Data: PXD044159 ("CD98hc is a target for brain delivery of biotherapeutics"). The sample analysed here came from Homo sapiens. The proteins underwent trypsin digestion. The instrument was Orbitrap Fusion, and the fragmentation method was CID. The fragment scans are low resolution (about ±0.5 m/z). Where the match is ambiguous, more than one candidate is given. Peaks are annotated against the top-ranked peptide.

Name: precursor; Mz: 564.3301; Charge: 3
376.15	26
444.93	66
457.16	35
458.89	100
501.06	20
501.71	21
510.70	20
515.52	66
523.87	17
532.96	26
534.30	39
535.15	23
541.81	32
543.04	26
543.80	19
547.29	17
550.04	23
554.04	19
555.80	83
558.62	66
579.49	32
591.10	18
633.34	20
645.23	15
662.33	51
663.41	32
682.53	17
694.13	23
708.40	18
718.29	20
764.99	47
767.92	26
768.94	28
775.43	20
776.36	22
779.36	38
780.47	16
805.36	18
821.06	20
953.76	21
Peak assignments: 458.89 = b6++; 558.62 = prec-H2O+++; 515.52 = b7++; 662.33 = y4; 534.30 = y3; 779.36 = b5; 457.16 = y6++; 579.49 = b8++; 376.15 = y1; 775.43 = y5; 708.40 = b4; 780.47 = b5 isotope; 645.23 = y4-NH3
Candidate sequences:
1. (tmt)-QNVHAHLQGTK(tmt) 99%
PTMs: a TMT 6/10/11-plex tag on the N-terminus and a TMT 6/10/11-plex tag on K11; Precursor mass error: +0.3 ppm; Protein match: Nesprin-1 (SYNE1, Q8NF91); Order not fixed by the main ion series: Q1-H4, G9-T10